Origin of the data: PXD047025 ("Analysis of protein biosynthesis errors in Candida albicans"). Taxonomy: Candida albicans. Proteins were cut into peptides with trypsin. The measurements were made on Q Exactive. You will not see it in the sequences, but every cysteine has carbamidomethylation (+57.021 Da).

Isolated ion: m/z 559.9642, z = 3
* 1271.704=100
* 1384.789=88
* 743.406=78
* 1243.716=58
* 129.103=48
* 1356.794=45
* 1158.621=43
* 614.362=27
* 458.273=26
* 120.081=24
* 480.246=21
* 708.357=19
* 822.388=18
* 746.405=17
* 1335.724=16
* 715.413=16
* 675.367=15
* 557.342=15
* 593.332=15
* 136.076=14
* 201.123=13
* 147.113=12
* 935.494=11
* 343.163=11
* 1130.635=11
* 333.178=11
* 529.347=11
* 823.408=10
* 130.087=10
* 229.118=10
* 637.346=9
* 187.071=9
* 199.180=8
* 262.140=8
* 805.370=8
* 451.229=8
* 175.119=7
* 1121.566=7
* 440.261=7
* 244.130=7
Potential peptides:
1. RISTVGELNDLFADK	99%
PTMs: none
Bonds covered: 10 of 14
Protein match: Pyruvate decarboxylase (PDC11, P83779)
Protein positions: 515-529
Measured neutral mass: 1676.871 Da
Residues the ladder does not order: R1-T4, L8-N9
Explained peaks:
* 1271.704=100 n/a
* 1384.789=88 n/a
* 743.406=78 b7
* 1243.716=58 n/a
* 129.103=48 y1-H2O
* 1356.794=45 n/a
* 1158.621=43 n/a
* 614.362=27 b6
* 458.273=26 b4
* 120.081=24 imm F
* 480.246=21 y4
* 708.357=19 y6
* 822.388=18 n/a
* 746.405=17 n/a
* 1335.724=16 n/a
* 715.413=16 a7
* 675.367=15 n/a
* 557.342=15 b5
* 593.332=15 y5
* 136.076=14 n/a
* 201.123=13 n/a
* 147.113=12 y1
* 935.494=11 y8
* 343.163=11 internal LND
* 1130.635=11 n/a
* 333.178=11 y3
* 529.347=11 a5
* 823.408=10 n/a
* 130.087=10 y1-NH3
* 229.118=10 n/a
* 637.346=9 n/a
* 187.071=9 n/a
* 199.180=8 n/a
* 262.140=8 y2
* 805.370=8 y7-NH3
* 451.229=8 n/a
* 175.119=7 n/a
* 1121.566=7 n/a
* 440.261=7 b4-H2O
* 244.130=7 y2-H2O